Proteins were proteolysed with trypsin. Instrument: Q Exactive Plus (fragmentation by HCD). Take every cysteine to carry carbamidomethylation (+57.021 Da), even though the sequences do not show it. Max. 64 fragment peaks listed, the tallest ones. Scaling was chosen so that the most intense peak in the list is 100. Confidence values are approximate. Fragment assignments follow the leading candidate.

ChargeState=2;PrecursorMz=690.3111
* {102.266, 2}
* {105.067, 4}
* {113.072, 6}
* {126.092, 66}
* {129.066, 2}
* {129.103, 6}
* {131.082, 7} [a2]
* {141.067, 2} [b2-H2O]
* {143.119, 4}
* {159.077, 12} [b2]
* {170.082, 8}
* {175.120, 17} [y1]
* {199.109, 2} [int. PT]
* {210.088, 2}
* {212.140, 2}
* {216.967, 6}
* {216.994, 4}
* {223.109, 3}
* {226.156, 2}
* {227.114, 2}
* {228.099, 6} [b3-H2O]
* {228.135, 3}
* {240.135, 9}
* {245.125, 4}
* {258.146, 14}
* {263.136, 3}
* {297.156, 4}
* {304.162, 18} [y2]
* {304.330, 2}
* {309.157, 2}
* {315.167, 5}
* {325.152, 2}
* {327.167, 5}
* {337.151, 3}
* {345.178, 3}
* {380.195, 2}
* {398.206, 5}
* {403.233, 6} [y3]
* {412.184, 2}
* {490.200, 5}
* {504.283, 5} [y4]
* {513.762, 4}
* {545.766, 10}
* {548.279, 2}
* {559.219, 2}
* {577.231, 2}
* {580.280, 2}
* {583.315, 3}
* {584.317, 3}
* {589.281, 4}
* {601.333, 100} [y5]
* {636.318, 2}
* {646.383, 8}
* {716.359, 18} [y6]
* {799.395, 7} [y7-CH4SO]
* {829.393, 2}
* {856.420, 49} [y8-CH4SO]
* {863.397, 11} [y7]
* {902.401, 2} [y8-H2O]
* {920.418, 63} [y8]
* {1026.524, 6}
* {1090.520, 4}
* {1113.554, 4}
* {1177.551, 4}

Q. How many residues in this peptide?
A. The peptide has 12 residues.

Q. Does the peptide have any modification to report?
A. Yes. Modification entry: malonylation on K4 and oxidation on M6.

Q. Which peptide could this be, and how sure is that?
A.
1. ASSK[Malonyl]GM[Oxidation]DPTVER | 99%

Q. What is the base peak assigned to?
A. The signal at m/z 601.333 corresponds to y5, namely the last 5 residues (PTVER), charge 1+.

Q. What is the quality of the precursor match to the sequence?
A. Expected m/z 690.3090; deviation +3.0 ppm.